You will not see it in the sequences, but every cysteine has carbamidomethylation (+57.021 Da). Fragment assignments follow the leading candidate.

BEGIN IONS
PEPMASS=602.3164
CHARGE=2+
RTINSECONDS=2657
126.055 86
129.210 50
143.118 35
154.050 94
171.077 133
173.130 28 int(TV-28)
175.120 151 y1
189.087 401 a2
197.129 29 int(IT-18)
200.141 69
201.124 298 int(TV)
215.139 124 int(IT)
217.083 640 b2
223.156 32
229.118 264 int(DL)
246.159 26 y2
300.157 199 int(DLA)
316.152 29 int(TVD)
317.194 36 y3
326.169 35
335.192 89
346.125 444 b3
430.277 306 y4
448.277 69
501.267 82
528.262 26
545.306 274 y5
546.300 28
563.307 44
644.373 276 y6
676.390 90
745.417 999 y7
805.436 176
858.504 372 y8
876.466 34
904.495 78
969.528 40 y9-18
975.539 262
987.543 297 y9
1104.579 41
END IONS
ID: SEEITVDLAAR
Assignment confidence: very strong
Modified residues: none
Molecular formula: C50H86N14O20
Theoretical neutral mass: 1202.6143 Da
Share of listed intensity explained: 77%
Bonds covered: 9 of 10
Protein: Cyclic beta 1-2 glucan synthetase (BruAb1_0108, Q57FR0)
Location: 2011-2021
Precursor neutral mass: 1202.618 Da
Residues whose order the peaks leave open: S1-E2

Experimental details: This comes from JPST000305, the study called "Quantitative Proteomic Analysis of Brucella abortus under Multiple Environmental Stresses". Organism: Brucella abortus. Cells were washed, sonicated in lysis buffer, then proteins were reduced, alkylated and trypsin-digested in solution. Nano-LC C18, 195 min gradient, Q Exactive HF, data-dependent top-15 HCD, label-free quantification with Proteome Discoverer/SEQUEST. The digest was prepared with trypsin.